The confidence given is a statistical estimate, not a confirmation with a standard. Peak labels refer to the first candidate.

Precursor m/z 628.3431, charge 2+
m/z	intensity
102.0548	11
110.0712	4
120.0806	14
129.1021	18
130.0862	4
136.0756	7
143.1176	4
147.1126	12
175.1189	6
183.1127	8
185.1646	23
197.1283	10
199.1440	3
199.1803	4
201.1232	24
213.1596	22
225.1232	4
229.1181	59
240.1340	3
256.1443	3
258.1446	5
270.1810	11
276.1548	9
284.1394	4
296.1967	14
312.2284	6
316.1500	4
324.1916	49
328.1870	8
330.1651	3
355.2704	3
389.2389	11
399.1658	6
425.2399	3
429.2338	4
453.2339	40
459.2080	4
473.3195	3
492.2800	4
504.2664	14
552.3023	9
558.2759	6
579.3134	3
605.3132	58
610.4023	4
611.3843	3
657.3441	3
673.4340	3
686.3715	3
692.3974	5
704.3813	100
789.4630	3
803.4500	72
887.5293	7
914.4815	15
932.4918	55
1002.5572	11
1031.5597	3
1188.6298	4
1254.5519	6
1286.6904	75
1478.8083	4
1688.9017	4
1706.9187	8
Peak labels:
147.11 y(1)
276.15 y(2)
389.24 y(3)
504.27 y(4)
605.31 y(5)
704.38 y(6)
803.45 y(7)
932.49 y(8)
1031.56 y(9)
225.12 b(2)
324.19 b(3)
453.23 b(4)
552.30 b(5)
129.10 y(1)-H2O
130.09 y(1)-NH3
258.14 y(2)-H2O
686.37 y(6)-H2O
914.48 y(8)-H2O
197.13 a(2)
296.20 a(3)
425.24 a(4)
183.11 int(VT-H2O)
185.16 int(IV-CO)
199.14 int(VV)
201.12 int(VT)
213.16 int(IV)
229.12 int(VE)
316.15 int(VTD)
328.19 int(VEV)
330.17 int(TDL)
429.23 int(EVVT)
459.21 int(TDLE)
102.05 Imm-E
Match: (-17.03)-QIVEVVTDLEK 99%
Precursor error: +0.7 ppm
Precursor neutral mass: 1254.672 Da

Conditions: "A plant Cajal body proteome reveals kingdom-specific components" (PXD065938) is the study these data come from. Source organism: Nicotiana benthamiana. Recorded for this sample: material: leaf nuclear fractions and isolated Cajal bodies; extract: fluorescence-activated sorted nuclei and particles, crosslink reversed; method: label-free, Orbitrap Exploris 480, top20 HCD; pooled peak list. Proteins were cut into peptides with trypsin. The peak lists were processed by MaxQuant, which moves fragments of known charge to their 1+ m/z.